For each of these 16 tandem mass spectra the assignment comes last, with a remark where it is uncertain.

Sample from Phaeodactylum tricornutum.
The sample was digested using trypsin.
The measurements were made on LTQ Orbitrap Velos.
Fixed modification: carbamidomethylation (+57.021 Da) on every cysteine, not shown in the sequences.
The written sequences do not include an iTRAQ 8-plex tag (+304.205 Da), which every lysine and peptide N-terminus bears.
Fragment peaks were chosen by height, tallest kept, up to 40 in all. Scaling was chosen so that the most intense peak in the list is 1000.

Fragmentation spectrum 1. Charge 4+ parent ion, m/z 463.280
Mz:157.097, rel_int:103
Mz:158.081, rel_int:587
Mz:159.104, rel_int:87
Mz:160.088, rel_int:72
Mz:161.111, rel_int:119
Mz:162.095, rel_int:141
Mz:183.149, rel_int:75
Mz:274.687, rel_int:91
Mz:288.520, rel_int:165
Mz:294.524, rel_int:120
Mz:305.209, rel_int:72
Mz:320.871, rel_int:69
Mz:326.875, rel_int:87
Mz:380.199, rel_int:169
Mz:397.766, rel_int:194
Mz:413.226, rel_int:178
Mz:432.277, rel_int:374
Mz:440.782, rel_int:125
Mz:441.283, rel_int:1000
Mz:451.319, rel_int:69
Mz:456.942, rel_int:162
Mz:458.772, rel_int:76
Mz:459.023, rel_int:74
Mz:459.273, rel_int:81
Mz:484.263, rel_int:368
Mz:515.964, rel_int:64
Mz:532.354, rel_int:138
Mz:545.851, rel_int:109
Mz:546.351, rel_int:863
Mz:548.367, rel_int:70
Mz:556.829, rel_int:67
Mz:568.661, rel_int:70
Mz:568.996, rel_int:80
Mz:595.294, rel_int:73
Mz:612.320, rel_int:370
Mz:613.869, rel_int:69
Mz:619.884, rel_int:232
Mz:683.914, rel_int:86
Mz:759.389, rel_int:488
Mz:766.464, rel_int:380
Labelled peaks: 413.23 y3 +HTR | 484.26 y4 +A | 162.10 y4^3+ | 612.32 y5 +Q | 759.39 y6 +F | 380.20 y6^2+ | 397.77 b2^2+ +GK | 441.28 b3^2+ +S | 546.35 b5^2+ +PI | 619.88 b6^2+ +F | 683.91 b7^2+ +Q | 595.29 y5-17 | 432.28 b3-18^2+ | 458.77 prec-18^4+ | 459.02 prec-17^4+ | 459.27 prec-17^4+ iso1
Peptide call: GKSPIFQAHTR
Confidence: very high

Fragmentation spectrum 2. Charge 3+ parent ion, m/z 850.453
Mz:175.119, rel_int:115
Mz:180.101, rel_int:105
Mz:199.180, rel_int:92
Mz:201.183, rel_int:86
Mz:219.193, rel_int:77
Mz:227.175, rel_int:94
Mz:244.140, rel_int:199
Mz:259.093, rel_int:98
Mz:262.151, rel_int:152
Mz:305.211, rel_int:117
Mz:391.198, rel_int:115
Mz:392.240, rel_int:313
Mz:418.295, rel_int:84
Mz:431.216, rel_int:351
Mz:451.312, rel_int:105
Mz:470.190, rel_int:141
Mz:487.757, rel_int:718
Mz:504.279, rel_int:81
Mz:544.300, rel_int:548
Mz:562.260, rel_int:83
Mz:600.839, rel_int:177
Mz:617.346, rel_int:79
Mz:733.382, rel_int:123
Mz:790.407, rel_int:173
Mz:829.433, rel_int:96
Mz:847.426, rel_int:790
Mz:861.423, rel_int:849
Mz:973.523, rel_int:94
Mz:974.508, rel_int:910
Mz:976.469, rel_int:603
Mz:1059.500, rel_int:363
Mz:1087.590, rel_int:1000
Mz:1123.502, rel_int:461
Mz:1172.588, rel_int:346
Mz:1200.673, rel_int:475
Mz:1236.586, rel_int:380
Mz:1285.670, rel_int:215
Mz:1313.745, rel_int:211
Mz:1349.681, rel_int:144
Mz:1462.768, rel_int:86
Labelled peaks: 175.12 y1 +R | 262.15 y2 +S | 391.20 y3 +E | 504.28 y4 +L | 733.38 y6 +TQ | 790.41 y7 +G | 847.43 y8 +G | 976.47 y9 +E | 1123.50 y10 +M(ox) | 562.26 y10^2+ | 1236.59 y11 +L | 1349.68 y12 +L | 1462.77 y13 +L | 392.24 b1 +S | 617.35 b3 +PQ | 861.42 b5 +ED | 974.51 b6 +L | 1087.59 b7 +L | 1200.67 b8 +L | 1313.75 b9 +L | 244.14 y2-18 | 1059.50 y10-64 | 1172.59 y11-64 | 1285.67 y12-64 | 199.18 int(LL-28) | 227.18 int(LL) | 470.19 int(PQED) | 305.21 whole tag
Peptide call: SPQEDLLLLLM(ox)EGGTQLESR
Confidence: very high

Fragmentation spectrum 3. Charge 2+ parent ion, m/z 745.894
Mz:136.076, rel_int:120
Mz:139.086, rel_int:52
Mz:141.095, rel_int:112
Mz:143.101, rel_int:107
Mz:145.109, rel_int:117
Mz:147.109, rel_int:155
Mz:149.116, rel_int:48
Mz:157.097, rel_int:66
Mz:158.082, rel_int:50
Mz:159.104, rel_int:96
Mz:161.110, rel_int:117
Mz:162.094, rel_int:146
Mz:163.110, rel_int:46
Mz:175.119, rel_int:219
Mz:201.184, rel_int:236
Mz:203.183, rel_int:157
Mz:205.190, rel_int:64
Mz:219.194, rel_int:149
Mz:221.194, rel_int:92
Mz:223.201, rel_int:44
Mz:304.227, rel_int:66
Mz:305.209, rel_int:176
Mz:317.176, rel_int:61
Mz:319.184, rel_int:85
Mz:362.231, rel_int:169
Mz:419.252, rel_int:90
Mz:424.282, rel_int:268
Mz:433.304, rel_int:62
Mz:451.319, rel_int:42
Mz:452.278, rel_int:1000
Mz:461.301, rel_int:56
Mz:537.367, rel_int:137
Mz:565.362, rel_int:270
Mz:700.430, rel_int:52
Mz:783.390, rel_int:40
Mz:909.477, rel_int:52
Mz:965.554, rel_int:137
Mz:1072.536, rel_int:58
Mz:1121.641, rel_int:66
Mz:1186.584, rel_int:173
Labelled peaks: 175.12 y1 +R | 909.48 y8 | 1072.54 y9 +Y | 419.25 b1 +N | 783.39 b4 +YNS | 136.08 imm(Y) | 305.21 whole tag
Peptide call: NYNSLYSAVR
Confidence: high

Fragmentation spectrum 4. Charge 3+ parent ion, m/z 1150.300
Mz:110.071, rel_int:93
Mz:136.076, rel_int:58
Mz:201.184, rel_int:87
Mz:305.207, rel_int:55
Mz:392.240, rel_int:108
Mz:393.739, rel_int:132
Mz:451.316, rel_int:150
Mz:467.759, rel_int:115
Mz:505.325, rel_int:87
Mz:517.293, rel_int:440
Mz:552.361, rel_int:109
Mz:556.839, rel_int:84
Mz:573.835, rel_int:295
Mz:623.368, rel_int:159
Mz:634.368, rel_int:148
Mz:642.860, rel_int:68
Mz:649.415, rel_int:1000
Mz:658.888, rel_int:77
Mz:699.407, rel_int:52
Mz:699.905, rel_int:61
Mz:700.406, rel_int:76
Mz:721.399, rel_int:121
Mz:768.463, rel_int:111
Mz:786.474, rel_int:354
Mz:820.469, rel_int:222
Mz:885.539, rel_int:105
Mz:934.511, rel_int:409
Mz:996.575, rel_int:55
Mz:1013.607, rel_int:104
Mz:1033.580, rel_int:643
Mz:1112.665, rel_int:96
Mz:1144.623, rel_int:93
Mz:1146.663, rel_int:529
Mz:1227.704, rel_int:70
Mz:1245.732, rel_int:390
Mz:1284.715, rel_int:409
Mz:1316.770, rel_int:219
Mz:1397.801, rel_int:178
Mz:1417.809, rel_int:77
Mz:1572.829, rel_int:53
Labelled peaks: 451.32 y1 +K | 552.36 y2 +T | 649.42 y3 +P | 786.47 y4 +H | 393.74 y4^2+ | 885.54 y5 +V | 1013.61 y6 +Q | 1112.67 y7 +V | 556.84 y7^2+ | 1227.70 y8 +D | 1284.72 y9 +G | 642.86 y9^2+ | 1397.80 y10 +L | 699.41 y10^2+ | 392.24 b1 +S | 505.33 b2 +I | 634.37 b3 +E | 721.40 b4 +S | 820.47 b5 +V | 934.51 b6 +N | 1033.58 b7 +V | 1146.66 b8 +I | 1245.73 b9 +V | 1316.77 b10 +A | 1417.81 b11 +T | 768.46 y4-18 | 996.58 y6-17 | 1144.62 prec-17^3+ | 110.07 imm(H) | 136.08 imm(Y) | 699.91 y10^2+ iso1 | 700.41 y10^2+ iso2
Peptide call: SIESVNVIVATYNDELLGDVQVHPTK
Confidence: very high

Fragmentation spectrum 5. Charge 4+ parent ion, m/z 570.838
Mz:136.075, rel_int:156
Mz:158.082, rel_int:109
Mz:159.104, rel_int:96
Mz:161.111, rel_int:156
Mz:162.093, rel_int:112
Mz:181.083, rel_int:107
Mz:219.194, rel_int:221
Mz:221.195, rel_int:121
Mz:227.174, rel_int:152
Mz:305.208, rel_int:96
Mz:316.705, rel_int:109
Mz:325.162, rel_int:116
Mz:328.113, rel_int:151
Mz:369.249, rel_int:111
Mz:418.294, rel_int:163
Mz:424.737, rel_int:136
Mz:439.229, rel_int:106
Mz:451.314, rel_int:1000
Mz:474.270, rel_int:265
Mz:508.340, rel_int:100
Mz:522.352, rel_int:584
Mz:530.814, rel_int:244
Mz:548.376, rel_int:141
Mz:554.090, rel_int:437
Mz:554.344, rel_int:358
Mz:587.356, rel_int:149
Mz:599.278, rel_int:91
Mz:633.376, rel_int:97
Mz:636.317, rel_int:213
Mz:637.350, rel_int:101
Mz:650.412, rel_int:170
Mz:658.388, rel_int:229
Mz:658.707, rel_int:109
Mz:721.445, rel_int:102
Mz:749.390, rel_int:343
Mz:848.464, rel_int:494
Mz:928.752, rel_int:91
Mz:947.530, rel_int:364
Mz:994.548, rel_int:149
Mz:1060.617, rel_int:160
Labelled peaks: 451.31 y1 +K | 522.35 y2 +A | 650.41 y3 +Q | 721.45 y4 +A | 994.55 y7 +SDA | 636.32 b3 +ESD | 749.39 b4 +L | 848.46 b5 +V | 947.53 b6 +V | 1060.62 b7 +L | 633.38 y3-17 | 658.39 y10-18^2+ | 227.17 int(LL)
Peptide call: ESDLVVLLISDAAQAK
Confidence: very high

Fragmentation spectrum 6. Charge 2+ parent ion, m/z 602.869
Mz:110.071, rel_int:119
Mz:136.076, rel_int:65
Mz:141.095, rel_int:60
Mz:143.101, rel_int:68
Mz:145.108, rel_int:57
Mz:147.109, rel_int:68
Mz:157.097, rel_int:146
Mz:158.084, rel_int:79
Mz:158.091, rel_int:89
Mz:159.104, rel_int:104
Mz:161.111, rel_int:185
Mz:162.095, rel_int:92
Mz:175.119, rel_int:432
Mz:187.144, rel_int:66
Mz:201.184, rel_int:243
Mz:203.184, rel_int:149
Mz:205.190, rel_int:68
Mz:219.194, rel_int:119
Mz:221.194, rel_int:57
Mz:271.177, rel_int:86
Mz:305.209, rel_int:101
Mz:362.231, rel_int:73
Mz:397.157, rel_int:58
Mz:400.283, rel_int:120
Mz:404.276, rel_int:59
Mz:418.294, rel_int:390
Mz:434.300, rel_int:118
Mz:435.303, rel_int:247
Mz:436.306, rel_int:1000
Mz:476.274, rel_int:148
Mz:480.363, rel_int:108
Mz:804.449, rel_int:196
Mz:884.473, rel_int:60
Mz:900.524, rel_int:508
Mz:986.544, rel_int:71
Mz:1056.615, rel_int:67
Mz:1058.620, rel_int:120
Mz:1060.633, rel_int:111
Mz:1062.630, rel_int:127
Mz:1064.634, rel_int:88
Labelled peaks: 175.12 y1 +R | 362.23 b1 +G | 476.27 b2 +N | 804.45 b5 +LTN | 158.09 y1-17 | 271.18 y2-17 | 900.52 b6-17
Peptide call: GNLTNIIR
Confidence: very high

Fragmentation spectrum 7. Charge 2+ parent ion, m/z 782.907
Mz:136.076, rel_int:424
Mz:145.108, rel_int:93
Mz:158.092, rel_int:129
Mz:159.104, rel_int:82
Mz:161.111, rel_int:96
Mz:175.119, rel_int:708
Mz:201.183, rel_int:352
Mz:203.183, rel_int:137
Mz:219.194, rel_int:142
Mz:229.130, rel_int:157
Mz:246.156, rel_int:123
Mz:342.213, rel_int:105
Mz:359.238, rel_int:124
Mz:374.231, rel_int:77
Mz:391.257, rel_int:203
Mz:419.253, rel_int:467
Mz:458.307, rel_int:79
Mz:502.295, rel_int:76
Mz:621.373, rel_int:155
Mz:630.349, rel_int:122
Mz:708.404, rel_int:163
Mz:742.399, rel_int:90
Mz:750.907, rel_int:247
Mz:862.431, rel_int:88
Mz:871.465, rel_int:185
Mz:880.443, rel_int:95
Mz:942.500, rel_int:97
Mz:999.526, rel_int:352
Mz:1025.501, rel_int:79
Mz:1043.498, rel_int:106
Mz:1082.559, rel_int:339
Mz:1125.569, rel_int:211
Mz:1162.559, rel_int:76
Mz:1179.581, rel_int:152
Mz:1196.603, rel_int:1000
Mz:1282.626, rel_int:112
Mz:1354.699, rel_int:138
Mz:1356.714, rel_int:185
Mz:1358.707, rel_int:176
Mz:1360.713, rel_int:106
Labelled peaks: 175.12 y1 +R | 246.16 y2 +A | 359.24 y3 +L | 458.31 y4 +V | 621.37 y5 +Y | 708.40 y6 +S | 871.47 y7 +Y | 942.50 y8 +A | 999.53 y9 +G | 419.25 b1 +N | 158.09 y1-17 | 229.13 y2-17 | 342.21 y3-17 | 1082.56 y10-64 | 502.30 b2-64 | 630.35 b4-64 | 880.44 b6-64 | 391.26 a1 | 750.91 prec-64^2+ | 136.08 imm(Y)
Peptide call: NM(ox)GAYSYVLAR
Confidence: very high

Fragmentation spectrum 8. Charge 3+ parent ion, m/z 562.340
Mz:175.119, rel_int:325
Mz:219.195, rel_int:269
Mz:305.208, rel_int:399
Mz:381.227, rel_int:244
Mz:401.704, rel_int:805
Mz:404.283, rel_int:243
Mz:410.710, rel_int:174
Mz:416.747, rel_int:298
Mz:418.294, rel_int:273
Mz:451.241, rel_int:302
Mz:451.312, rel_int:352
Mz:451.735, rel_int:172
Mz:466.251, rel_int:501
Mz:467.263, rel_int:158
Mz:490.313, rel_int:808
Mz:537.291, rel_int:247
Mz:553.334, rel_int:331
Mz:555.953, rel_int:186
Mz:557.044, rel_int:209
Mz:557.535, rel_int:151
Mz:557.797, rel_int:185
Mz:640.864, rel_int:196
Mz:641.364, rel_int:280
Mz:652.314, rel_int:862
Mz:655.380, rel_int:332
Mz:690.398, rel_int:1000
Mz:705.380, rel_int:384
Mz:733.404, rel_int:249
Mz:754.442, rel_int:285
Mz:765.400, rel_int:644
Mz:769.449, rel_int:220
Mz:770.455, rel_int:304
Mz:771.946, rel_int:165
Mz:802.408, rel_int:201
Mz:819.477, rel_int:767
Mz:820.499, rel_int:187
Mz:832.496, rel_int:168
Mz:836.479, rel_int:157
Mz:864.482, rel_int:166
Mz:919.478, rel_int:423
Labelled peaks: 451.31 y1 +K | 655.38 y3 +GM(ox) | 754.44 y4 +V | 418.29 b1 +I | 832.50 b5 | 836.48 y5-17
Peptide call: IPVM(ox)AVVGM(ox)K
Confidence: moderate

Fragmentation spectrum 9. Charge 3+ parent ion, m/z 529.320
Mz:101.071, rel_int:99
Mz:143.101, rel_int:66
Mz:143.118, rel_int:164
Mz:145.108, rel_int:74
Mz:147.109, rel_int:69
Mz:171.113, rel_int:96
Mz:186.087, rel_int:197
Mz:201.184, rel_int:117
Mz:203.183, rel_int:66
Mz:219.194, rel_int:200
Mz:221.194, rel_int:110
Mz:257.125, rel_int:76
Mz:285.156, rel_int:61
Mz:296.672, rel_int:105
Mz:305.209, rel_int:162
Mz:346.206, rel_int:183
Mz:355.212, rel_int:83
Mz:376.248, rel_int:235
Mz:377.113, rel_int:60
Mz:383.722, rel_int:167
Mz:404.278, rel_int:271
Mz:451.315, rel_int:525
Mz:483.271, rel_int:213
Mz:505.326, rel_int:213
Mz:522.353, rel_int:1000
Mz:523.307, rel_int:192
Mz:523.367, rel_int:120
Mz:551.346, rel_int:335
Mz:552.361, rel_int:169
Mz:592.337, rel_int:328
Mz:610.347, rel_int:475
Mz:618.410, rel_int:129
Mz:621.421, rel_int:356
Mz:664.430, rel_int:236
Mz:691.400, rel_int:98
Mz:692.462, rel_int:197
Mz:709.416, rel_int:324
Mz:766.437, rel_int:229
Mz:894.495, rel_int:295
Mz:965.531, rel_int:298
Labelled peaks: 451.32 y1 +K | 522.35 y2 +A | 621.42 y3 +V | 692.46 y4 +A | 376.25 b1 +A | 610.35 b3 +FS | 709.42 b4 +V | 766.44 b5 +G | 894.50 b6 +Q | 965.53 b7 +A | 505.33 y2-17 | 592.34 b3-18 | 691.40 b4-18 | 143.12 int(AV-28) | 171.11 int(AV) | 186.09 int(GQ) | 257.13 int(GQA) | 285.16 int(VGQ) | 101.07 imm(Q) | 305.21 whole tag
Peptide call: AFSVGQAVAK
Confidence: very high

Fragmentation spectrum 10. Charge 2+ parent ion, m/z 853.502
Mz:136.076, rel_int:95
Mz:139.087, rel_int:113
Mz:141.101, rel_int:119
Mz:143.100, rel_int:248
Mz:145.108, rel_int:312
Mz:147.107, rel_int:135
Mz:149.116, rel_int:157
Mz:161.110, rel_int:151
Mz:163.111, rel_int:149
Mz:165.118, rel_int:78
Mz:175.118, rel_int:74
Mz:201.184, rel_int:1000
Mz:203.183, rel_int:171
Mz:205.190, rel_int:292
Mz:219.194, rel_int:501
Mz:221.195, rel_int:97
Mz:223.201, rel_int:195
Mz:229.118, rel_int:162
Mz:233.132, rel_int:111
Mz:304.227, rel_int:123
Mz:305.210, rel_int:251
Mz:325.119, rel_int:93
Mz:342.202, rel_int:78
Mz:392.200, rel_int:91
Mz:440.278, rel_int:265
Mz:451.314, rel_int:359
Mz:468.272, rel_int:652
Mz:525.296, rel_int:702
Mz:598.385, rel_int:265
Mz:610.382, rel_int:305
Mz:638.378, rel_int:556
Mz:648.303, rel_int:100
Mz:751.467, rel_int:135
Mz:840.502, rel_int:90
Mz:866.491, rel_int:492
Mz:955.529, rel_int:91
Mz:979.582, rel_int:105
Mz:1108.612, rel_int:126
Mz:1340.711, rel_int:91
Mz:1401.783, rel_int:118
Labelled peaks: 451.31 y1 +K | 598.39 y2 +F | 840.50 y4 +LE | 955.53 y5 +D | 468.27 b1 +Y | 525.30 b2 +G | 638.38 b3 +L | 751.47 b4 +I | 866.49 b5 +D | 979.58 b6 +L | 1108.61 b7 +E | 440.28 a1 | 610.38 a3 | 229.12 int(ID) | 342.20 int(LID) | 136.08 imm(Y) | 305.21 whole tag
Peptide call: YGLIDLEFK
Confidence: very high

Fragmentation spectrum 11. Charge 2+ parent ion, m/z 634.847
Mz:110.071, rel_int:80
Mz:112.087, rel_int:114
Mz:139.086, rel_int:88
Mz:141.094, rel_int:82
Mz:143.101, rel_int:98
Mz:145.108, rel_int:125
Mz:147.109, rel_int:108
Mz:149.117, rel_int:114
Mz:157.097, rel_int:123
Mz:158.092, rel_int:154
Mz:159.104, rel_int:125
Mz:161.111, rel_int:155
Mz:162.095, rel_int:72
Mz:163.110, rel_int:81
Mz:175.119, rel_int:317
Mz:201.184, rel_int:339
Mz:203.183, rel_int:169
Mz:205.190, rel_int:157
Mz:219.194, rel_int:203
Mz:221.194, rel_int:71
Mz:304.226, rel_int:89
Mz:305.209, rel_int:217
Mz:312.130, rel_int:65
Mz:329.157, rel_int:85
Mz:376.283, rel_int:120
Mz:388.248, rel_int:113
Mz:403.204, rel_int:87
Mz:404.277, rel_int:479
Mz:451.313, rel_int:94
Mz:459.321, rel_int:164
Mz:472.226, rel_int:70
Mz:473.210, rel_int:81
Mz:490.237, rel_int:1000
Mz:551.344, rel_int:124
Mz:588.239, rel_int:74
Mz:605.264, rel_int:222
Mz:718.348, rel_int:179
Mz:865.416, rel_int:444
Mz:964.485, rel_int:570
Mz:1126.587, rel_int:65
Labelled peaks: 175.12 y1 +R | 403.20 y4 +GNG | 490.24 y5 +S | 605.26 y6 +D | 718.35 y7 +L | 865.42 y8 +F | 404.28 b1 +V | 551.34 b2 +F | 158.09 y1-17 | 329.16 y3-17 | 472.23 y5-18 | 473.21 y5-17 | 588.24 y6-17 | 376.28 a1 | 112.09 imm(R-17)
Peptide call: VFLDSGNGR
Confidence: very high

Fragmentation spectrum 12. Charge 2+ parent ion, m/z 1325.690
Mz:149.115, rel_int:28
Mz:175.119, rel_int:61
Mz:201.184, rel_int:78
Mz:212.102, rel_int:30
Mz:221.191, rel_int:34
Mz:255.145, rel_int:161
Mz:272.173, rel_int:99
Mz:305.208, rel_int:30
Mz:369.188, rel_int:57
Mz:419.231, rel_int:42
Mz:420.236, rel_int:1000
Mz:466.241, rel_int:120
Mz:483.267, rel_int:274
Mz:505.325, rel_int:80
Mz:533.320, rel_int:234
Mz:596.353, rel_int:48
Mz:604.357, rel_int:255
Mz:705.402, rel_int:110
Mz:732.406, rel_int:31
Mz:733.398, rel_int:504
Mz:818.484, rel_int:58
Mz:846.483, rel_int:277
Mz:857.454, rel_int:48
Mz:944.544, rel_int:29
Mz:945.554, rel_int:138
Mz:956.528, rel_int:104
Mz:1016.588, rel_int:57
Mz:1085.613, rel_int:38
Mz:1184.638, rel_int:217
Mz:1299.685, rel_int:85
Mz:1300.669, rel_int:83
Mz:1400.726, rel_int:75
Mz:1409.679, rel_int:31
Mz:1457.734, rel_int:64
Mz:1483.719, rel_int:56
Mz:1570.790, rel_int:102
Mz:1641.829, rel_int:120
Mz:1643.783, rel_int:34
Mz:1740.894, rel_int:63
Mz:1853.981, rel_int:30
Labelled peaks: 175.12 y1 +R | 272.17 y2 +P | 483.27 y4 +PN | 596.35 y5 +I | 857.45 y7 +NF | 956.53 y8 +V | 1184.64 y10 +VE | 1299.69 y11 +D | 1400.73 y12 +T | 420.24 b1 +D | 533.32 b2 +I | 604.36 b3 +A | 733.40 b4 +E | 846.48 b5 +L | 945.55 b6 +V | 1016.59 b7 +A | 255.15 y2-17 | 369.19 y3-17 | 466.24 y4-17 | 1570.79 y14-64 | 1740.89 y16-64 | 1853.98 y17-64 | 1085.61 b8-18 | 505.33 a2 | 705.40 a4 | 818.48 a5 | 212.10 int(PN)
Peptide call: DIAELVASM(ox)TDVEVNFIPNPR
Confidence: very high

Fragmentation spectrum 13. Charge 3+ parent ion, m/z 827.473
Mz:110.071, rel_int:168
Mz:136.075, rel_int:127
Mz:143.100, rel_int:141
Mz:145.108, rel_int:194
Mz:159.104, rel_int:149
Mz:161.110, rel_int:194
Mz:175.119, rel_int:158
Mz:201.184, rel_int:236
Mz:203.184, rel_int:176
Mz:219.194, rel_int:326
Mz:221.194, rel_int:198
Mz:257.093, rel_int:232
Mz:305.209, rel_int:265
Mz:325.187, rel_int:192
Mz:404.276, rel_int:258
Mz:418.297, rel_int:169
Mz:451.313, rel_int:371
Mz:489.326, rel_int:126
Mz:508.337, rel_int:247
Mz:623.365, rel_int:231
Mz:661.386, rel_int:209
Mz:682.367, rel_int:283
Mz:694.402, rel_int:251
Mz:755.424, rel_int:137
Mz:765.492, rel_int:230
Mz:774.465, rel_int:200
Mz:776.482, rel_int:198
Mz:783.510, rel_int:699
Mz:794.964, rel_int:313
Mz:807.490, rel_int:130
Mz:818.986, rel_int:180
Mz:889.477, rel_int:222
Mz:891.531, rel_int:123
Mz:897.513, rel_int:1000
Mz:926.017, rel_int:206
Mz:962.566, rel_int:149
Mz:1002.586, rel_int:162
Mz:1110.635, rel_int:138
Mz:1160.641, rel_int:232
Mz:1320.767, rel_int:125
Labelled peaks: 175.12 y1 +R | 897.51 y9 | 1110.64 y11 +NV | 1320.77 y13 +PI | 661.39 b4 | 774.47 b5 +I | 889.48 b6 +D | 1002.59 b7 +L | 1160.64 b9 +GT | 325.19 int(PIN)
Peptide call: GVEAIDLGTPINVPVGTPTLGR
Confidence: high

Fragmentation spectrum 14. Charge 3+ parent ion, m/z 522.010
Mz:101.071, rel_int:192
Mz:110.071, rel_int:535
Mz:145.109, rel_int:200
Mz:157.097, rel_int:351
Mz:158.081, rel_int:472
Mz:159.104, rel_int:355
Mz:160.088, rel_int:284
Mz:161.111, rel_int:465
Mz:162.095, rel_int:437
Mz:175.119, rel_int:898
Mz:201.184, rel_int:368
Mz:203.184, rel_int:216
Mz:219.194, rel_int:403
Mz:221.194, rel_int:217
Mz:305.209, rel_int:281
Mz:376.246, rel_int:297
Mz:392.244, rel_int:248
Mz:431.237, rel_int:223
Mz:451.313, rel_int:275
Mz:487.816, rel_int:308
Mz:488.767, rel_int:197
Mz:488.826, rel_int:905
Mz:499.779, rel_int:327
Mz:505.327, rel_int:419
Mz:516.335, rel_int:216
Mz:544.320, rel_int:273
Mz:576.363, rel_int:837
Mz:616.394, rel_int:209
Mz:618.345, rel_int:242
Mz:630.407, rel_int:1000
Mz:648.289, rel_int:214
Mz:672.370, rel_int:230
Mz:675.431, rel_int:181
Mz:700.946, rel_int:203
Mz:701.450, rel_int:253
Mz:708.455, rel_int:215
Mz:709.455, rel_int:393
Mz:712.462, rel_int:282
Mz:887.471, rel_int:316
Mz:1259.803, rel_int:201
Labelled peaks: 175.12 y1 +R | 618.35 b3 +NQA | 516.34 prec-17^3+ | 101.07 imm(Q)
Peptide call: NQALLIKR
Confidence: high

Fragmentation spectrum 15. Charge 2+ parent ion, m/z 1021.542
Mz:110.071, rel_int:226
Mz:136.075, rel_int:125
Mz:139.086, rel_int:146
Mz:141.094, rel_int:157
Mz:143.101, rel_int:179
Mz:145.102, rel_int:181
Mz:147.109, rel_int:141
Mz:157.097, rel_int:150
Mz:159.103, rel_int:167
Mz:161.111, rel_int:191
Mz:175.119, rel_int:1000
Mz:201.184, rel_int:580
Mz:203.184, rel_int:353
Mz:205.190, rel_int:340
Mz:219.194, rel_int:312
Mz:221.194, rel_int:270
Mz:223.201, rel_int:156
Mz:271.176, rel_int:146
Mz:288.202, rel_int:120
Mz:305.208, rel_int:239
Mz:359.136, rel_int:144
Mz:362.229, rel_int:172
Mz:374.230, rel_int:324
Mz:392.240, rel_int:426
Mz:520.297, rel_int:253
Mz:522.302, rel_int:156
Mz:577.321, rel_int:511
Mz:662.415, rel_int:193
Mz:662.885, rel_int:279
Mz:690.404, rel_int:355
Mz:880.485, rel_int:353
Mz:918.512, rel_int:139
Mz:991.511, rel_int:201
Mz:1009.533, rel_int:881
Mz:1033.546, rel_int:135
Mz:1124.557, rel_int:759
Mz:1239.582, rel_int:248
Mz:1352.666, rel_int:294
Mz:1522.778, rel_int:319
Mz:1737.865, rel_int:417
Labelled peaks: 175.12 y1 +R | 288.20 y2 +L | 522.30 y4 +SF | 880.49 y8 | 1009.53 y9 +E | 1124.56 y10 +D | 1239.58 y11 +D | 1352.67 y12 +L | 1522.78 y14 +GI | 392.24 b1 +S | 520.30 b2 +Q | 577.32 b3 +G | 690.40 b4 +I | 918.51 b6 +LD | 1033.55 b7 +D | 271.18 y2-17 | 991.51 y9-18 | 1737.87 b14-17 | 662.42 a4
Peptide call: SQGILDDEGSTLSFLR
Confidence: very high

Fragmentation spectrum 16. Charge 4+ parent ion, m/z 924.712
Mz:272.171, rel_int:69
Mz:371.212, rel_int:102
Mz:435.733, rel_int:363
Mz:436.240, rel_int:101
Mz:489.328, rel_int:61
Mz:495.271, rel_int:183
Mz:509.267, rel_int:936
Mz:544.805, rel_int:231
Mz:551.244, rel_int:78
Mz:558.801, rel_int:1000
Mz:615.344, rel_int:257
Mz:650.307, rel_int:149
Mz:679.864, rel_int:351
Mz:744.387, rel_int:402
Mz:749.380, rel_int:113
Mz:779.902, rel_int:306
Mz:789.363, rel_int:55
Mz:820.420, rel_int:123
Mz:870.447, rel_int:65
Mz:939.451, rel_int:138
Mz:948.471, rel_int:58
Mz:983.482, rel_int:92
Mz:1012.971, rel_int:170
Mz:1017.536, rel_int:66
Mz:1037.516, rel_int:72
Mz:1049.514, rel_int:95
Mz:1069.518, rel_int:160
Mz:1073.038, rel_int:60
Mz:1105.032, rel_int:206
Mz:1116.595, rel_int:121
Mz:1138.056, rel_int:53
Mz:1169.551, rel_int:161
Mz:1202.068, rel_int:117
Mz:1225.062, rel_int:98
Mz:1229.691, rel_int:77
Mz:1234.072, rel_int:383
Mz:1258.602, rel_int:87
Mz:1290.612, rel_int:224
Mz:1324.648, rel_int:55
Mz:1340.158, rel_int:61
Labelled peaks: 551.24 y5 | 650.31 y6 +V | 749.38 y7 +V | 820.42 y8 +A | 948.47 y9 +Q | 1049.51 y10 +T | 939.45 y18^2+ | 1012.97 y19^2+ +M(ox) | 1069.52 y20^2+ +L | 1105.03 y21^2+ +A | 1169.55 y22^2+ +E | 1234.07 y23^2+ +E | 1290.61 y24^2+ +I | 1340.16 y25^2+ +V | 489.33 b2 +AI | 371.21 b4^2+ +HD | 435.73 b5^2+ +E | 1017.54 b6 +F | 509.27 b6^2+ | 1116.60 b7 +V | 558.80 b7^2+ | 1229.69 b8 +I | 615.34 b8^2+ | 679.86 b9^2+ +E | 744.39 b10^2+ +E | 779.90 b11^2+ +A | 1037.52 y20-64^2+ | 1202.07 y23-64^2+ | 1225.06 y23-18^2+
Peptide call: AIHDEFVIEEALM(ox)TTVHAM(ox)TATQAVVDSSSR
Confidence: very high